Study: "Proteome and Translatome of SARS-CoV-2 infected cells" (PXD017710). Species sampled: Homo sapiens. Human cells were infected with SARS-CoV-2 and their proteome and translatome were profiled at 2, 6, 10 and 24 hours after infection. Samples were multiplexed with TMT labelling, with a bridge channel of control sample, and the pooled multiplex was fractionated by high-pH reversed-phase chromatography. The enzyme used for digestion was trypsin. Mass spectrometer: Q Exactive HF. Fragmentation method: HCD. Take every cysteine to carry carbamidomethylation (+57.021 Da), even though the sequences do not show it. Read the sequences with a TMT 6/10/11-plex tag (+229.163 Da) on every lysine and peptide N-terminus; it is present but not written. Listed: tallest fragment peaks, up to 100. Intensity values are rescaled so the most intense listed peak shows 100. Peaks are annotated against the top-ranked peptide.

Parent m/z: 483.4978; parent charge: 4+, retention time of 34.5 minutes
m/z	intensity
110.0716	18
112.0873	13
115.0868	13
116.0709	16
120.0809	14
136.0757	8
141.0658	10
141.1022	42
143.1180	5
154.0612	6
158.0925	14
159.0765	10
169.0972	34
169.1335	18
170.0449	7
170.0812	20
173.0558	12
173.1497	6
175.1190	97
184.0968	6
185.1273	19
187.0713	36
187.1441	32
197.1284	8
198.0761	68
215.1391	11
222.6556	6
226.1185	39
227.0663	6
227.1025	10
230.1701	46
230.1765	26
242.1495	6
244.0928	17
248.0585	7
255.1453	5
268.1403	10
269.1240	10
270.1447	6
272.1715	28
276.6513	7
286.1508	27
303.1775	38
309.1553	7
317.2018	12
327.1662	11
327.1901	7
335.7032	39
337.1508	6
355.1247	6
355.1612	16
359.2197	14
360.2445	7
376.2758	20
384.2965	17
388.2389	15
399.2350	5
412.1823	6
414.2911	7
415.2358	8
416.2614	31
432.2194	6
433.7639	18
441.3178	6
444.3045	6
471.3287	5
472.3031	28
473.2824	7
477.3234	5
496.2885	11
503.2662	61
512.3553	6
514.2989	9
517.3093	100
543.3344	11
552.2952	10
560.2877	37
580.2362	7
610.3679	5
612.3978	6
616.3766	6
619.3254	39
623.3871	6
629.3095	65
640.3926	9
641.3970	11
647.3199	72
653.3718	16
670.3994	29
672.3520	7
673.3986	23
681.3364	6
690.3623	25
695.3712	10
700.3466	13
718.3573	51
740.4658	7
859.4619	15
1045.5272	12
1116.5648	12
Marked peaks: 112.0873: imm(R-NH3), 158.0925: y1-NH3+, 175.1190: y1+, 226.1185: int PAG, 230.1701: intact tag, 244.0928: int ADG, 286.1508: y2-NH3+, 303.1775: y2+, 317.2018: b1+, 327.1662: int SAPA, 355.1612: int PAGE, 360.2445: a2+, 388.2389: b2+, 399.2350: y3-NH3+, 412.1823: int PAGEG, 416.2614: y3+, 503.2662: b3+, 517.3093: y4+, 560.2877: b4+, 616.3766: y5+, 619.3254: a5+, 629.3095: b5-H2O+, 647.3199: b5+, 673.3986: y6+, 690.3623: a6+, 700.3466: b6-H2O+, 718.3573: b6+, 859.4619: y8+, 1045.5272: y10+, 1116.5648: y11+
Assignment: SADGSAPAGEGEGVTLQR
Reliability: near certain, 99%
PTMs: only the fixed ones
Chemical formula: C76[13C]4H132N23[15N]O31
Calculated monoisotopic mass: 1929.9595 Da
Precursor error: +1.3 ppm
Bonds covered: 15 of 17
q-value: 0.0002
Taxon: Homo sapiens
Neutral mass: 1929.962 Da